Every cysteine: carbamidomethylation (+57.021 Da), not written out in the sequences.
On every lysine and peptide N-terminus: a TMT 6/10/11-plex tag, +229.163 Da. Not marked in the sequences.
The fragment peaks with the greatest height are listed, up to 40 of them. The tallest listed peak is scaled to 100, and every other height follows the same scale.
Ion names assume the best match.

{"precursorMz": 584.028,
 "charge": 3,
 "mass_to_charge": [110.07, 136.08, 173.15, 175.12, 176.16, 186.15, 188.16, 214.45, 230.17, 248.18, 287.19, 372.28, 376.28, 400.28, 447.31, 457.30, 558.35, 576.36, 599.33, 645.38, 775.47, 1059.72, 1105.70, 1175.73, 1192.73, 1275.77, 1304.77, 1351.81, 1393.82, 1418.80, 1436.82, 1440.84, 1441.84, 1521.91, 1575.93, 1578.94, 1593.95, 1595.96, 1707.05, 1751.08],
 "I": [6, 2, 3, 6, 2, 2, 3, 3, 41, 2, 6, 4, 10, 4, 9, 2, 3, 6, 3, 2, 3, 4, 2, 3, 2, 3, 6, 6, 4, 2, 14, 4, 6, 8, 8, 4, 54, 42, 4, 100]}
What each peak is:
376.28 → y1
447.31 → y2
576.36 → y3
1105.70 → y6
1192.73 → y7
287.19 → b1
400.28 → b2
457.30 → b3
558.35 → b4
645.38 → b5
1275.77 → y8-H2O
372.28 → a2
230.17 → whole tag
Proposed peptide: GLGTSTAKEAK
Conf.: strong
Backbone bonds with an ion: 8 of 10; Residues whose order the peaks leave open: T6-K8

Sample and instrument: Species: Homo sapiens. Sample conditions: strain: iPSC line with NKX2-1 GFP and SFTPC tdTomato reporters; material: iPSC-derived alveolar epithelial type 2 cells; genotype: doxycycline-inducible KRAS G12D in AAVS1; extract: whole proteome; tmt mix: doxycycline vs vehicle. The protein sample was treated with trypsin for digestion. MS instrument: Q Exactive HF-X. Fragment peaks have been charge-reduced to 1+ wherever their charge could be determined.